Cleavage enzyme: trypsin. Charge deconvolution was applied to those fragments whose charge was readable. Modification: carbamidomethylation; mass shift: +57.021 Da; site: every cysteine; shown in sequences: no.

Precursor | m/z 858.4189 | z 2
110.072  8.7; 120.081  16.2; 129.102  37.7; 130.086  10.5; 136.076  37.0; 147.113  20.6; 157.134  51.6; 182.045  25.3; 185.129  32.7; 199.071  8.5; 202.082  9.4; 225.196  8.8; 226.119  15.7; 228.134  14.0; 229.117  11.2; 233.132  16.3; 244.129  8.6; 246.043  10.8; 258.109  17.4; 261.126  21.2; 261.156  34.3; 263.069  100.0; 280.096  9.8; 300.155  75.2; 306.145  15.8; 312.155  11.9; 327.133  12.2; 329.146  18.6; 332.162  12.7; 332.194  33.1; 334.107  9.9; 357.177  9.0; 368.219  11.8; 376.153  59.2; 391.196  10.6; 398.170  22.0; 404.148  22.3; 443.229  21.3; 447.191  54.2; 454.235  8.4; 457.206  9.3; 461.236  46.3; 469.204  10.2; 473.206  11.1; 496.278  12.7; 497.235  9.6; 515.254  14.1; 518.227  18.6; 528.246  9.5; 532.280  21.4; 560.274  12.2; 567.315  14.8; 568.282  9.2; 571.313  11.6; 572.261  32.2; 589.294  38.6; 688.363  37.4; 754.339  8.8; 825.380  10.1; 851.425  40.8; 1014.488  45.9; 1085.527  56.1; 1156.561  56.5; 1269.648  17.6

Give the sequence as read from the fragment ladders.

The neutral mass is 1714.823 Da for the 2+ precursor at m/z 858.4189.

y series read C-terminus first; origin at water plus a proton (19.018):
y1 147.113: +128.095 = K
y2 261.156: +114.043 = N
y3 332.194: +71.038 = A
y4 461.236: +129.042 = E
y5 589.294: +128.058 = Q
y6 688.363: +99.069 = V
y7 851.425: +163.062 = Y
y8 1014.488: +163.063 = Y
y9 1085.527: +71.039 = A
y10 1156.561: +71.034 = A
y11 1269.648: +113.087 = L/I
Between the last y ion and the whole peptide (MH+): 446.18 = a gap, left open

The b series goes from the N-terminus, and its starting value is a proton (1.007):
b2 185.129: +184.122 = a mass that would fit A + L/I
b3 300.155: +115.026 = D
b4 447.191: +147.036 = M(+15.99)
b5 560.274: +113.083 = L/I

Partial sequence: (184.122 Da)DM[Oxidation]LAAYYVQEANK. L is written for L/I.

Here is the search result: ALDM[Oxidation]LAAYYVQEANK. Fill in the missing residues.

184.122 = AL (calculated 184.121)
The whole peptide comes to 1714.824 Da, against 1714.823 measured.

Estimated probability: 99%
Fragment assignments:
DM[Oxidation] internal	263.069
b3	300.155
LDM[Oxidation] internal	376.153
y10	1156.561
y9	1085.527
b4	447.191
a2	157.134
y4	461.236
y8	1014.488
y7	851.425
y5	589.294
y1-H2O	129.102
y6	688.363
Imm-Y	136.076
y2	261.156
y3	332.194
b2	185.129
AYY internal	398.170
a5	532.280
y4-H2O	443.229
M[Oxidation]L internal	261.126
y1	147.113
QEA internal	329.146
y11	1269.648
QE internal	258.109
M[Oxidation]L-CO internal	233.132
AAY internal	306.145
b6-CH4SO	567.315
VQ internal	228.134
M[Oxidation]LA internal	332.162
b5-CH4SO	496.278
YY internal	327.133
b5	560.274
LD internal	229.117
YVQ internal	391.196
y1-NH3	130.086
VQE internal	357.177
y2-NH3	244.129